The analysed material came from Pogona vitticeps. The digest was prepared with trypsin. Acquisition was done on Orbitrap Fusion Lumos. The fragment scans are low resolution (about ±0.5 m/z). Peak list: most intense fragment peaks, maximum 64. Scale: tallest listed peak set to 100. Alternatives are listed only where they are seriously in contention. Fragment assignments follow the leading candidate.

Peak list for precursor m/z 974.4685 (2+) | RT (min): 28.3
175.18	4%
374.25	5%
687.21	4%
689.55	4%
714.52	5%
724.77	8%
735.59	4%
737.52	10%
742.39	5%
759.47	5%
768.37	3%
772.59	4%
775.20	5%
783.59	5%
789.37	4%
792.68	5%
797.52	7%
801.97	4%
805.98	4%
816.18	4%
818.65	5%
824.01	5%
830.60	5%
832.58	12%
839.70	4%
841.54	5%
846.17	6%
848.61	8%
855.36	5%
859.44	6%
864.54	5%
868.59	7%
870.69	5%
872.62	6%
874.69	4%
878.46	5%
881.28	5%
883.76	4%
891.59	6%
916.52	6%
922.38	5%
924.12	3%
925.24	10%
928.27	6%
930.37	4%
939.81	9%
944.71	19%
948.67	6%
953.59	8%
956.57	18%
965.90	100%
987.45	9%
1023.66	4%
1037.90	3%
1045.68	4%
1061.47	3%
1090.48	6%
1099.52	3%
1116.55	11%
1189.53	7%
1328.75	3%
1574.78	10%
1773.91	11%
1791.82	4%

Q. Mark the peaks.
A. y1 (175.18), y3 (374.25), y7 (832.58), y9 (1090.48), y10 (1189.53), y12^2+ (737.52), y13^2+ (805.98), b6 (759.47), b8 (987.45), b9 (1116.55), b13 (1574.78), b15 (1773.91), y6-NH3 (687.21), y11-NH3 (1328.75), b6-NH3 (742.39), b7-NH3 (841.54), b9-NH3 (1099.52), a7 (830.60), parent-H2O^2+ (965.90)

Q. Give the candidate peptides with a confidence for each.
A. SYSHQRVEEKNSEAQR
Match confidence: 0.99
Could also be: none

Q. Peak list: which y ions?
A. y1, y3, y7, y9, y10, y12 and y13.

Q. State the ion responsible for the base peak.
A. The peak at m/z 965.90 comes from parent-H2O^2+, that is, the whole peptide after loss of water.

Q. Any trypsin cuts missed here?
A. 2 found, after R6 and K10.

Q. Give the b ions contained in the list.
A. b6, b8, b9, b13 and b15.